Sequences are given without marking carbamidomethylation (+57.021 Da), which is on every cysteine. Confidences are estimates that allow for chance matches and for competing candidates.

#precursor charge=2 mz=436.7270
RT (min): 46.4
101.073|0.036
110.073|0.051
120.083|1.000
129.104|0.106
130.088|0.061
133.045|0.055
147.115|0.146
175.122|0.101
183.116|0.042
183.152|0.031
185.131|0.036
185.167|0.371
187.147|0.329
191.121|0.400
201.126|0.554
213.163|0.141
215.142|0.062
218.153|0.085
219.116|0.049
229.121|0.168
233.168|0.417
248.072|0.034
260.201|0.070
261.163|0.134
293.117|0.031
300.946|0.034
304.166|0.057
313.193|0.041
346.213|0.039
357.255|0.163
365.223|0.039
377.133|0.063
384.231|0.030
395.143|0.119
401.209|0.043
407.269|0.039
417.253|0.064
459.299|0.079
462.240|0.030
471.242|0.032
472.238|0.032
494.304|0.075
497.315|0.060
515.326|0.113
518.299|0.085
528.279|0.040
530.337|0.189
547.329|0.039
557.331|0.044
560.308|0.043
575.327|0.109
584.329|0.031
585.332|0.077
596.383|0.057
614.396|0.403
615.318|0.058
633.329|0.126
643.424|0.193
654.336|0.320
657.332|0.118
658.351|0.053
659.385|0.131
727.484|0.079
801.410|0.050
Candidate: AFCSFLK, high, 99%
PTMs: only the fixed ones
Molecular formula: C41H61N9O10S
Mass error: +15.2 ppm
Share of listed intensity explained: 33%
Source protein: Aminoacetone oxidase family FAD-binding enzyme (CKN69_01425, A0A7Z8D1X7)
Position in protein: 338-344
Protein's organism: Carnobacterium divergens
Measured neutral mass: 871.439 Da
Peak labels:
101.073|0.036 = unassigned
110.073|0.051 = unassigned
120.083|1.000 = imm F
129.104|0.106 = y1-H2O
130.088|0.061 = y1-NH3
133.045|0.055 = imm C(cam)
147.115|0.146 = y1
175.122|0.101 = unassigned
183.116|0.042 = unassigned
183.152|0.031 = unassigned
185.131|0.036 = unassigned
185.167|0.371 = unassigned
187.147|0.329 = unassigned
191.121|0.400 = a2
201.126|0.554 = unassigned
213.163|0.141 = unassigned
215.142|0.062 = unassigned
218.153|0.085 = unassigned
219.116|0.049 = b2
229.121|0.168 = unassigned
233.168|0.417 = unassigned
248.072|0.034 = unassigned
260.201|0.070 = y2
261.163|0.134 = unassigned
293.117|0.031 = unassigned
300.946|0.034 = unassigned
304.166|0.057 = unassigned
313.193|0.041 = unassigned
346.213|0.039 = unassigned
357.255|0.163 = unassigned
365.223|0.039 = unassigned
377.133|0.063 = internal FCS-H2O
384.231|0.030 = unassigned
395.143|0.119 = internal FCS
401.209|0.043 = y6^2
407.269|0.039 = y3
417.253|0.064 = unassigned
459.299|0.079 = unassigned
462.240|0.030 = unassigned
471.242|0.032 = unassigned
472.238|0.032 = unassigned
494.304|0.075 = y4
497.315|0.060 = unassigned
515.326|0.113 = unassigned
518.299|0.085 = unassigned
528.279|0.040 = unassigned
530.337|0.189 = unassigned
547.329|0.039 = unassigned
557.331|0.044 = unassigned
560.308|0.043 = unassigned
575.327|0.109 = unassigned
584.329|0.031 = unassigned
585.332|0.077 = unassigned
596.383|0.057 = unassigned
614.396|0.403 = unassigned
615.318|0.058 = unassigned
633.329|0.126 = unassigned
643.424|0.193 = unassigned
654.336|0.320 = y5
657.332|0.118 = unassigned
658.351|0.053 = unassigned
659.385|0.131 = unassigned
727.484|0.079 = unassigned
801.410|0.050 = y6
Probable second peptide in the scan: DLLALQAK, 2+, precursor 436.27. Ions: 218.15 = y2; 229.12 = b2; 346.21 = y3; 459.30 = y4; 530.34 = y5; 643.42 = y6

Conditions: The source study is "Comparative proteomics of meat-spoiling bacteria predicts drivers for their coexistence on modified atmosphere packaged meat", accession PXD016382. Recorded for this sample: material: bacterial cells; medium: meat simulation medium; time: exponential growth phase. Peptides were generated by digestion with trypsin. Precursors were fragmented using HCD; instrument: Q Exactive HF-X.